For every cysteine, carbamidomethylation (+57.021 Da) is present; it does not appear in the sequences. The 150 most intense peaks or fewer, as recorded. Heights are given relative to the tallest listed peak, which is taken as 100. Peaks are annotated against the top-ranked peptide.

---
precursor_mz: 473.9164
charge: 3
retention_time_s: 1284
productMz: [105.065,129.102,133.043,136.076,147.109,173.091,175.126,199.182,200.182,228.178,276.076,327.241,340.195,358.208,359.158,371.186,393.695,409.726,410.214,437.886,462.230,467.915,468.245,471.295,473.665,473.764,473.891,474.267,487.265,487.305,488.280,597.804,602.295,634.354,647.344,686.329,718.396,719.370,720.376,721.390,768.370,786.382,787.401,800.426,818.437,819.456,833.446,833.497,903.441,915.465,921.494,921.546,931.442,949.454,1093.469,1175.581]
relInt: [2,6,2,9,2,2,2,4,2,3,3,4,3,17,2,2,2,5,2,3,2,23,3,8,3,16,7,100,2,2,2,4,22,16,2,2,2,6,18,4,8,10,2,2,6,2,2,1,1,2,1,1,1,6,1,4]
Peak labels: 358.208 (y3 +PNK), 471.295 (y4 +L), 634.354 (y5 +Y), 721.390 (y6 +S), 818.437 (y7 +P), 409.726 (y7++), 327.241 (b3 +KVV), 487.265 (b4 +C), 602.295 (b5 +D), 786.382 (b7 +PS), 393.695 (b7++), 949.454 (b8 +Y), 129.102 (y1-H2O), 800.426 (y7-H2O), 915.465 (y8-H2O), 768.370 (b7-H2O), 931.442 (b8-H2O), 467.915 (precursor-H2O+++), 133.043 (immonium C(cam)), 136.076 (immonium Y), 468.245 (precursor-H2O+++ M+1)
Leading candidate: KVVCDPSYLPNK
How sure: secure, 99%
Molecular formula: C63H102N16O19S
Mass error: +3.2 ppm
Intensity explained: 43%
Bond coverage: 7 of 11

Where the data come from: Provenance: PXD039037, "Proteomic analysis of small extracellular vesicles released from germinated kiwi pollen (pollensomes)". Species of origin: Actinidia chinensis. EVs pelleted by ultracentrifugation (100000 g) from germination medium, lysed in RIPA, S-trap trypsin digestion, RP-HPLC (C18 microflow) on TripleTOF 6600+, data-dependent acquisition (Top 30). Recorded for this sample: material: extracellular vesicles from pollen; treatment: germinated pollen; medium: germination medium (10% sucrose, boric acid, calcium nitrate). Protein digestion was performed with trypsin. Mass spectrometer used: TripleTOF 6600.